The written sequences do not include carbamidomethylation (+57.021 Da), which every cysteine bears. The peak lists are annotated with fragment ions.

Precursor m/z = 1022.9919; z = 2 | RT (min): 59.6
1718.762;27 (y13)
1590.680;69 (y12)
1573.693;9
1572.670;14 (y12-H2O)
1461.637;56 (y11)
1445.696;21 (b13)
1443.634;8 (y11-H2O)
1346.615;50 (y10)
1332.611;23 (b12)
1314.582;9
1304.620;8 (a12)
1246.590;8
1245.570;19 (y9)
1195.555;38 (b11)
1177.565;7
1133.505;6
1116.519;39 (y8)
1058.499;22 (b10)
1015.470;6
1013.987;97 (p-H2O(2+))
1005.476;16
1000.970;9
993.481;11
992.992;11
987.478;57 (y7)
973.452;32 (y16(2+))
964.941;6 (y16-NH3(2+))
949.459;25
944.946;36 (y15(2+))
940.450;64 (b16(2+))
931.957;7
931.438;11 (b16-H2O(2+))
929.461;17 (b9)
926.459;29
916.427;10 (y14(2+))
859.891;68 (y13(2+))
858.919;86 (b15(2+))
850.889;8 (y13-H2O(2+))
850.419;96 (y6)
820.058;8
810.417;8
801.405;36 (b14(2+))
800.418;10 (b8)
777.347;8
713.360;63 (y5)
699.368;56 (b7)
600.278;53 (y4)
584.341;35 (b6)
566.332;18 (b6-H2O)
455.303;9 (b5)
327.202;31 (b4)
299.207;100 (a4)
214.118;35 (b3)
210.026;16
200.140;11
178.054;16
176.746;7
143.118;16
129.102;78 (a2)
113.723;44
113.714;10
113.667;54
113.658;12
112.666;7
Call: VGGIKEDTEEHHLRDYF
Estimated confidence: high, 99%
Modifications: none; Formula: C90H133N25O30; Theoretical neutral mass: 2043.9650 Da; Cleavages seen: 16 of 16; Neutral mass: 2043.969 Da; Order not shown by the fragments: none

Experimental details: Derived from Homo sapiens. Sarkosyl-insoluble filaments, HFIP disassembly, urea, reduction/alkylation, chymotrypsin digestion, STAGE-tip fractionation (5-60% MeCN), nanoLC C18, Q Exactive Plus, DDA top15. Recorded for this sample: material: prefrontal cortex, sarkosyl-insoluble filament extract; clinical group: FTLD-TDP type C; extract: sarkosyl-insoluble, chymotrypsin digest; fraction: 4. Enzymatic digestion was performed using chymotrypsin. For these measurements the instrument was Q Exactive Plus and fragmentation was done by HCD.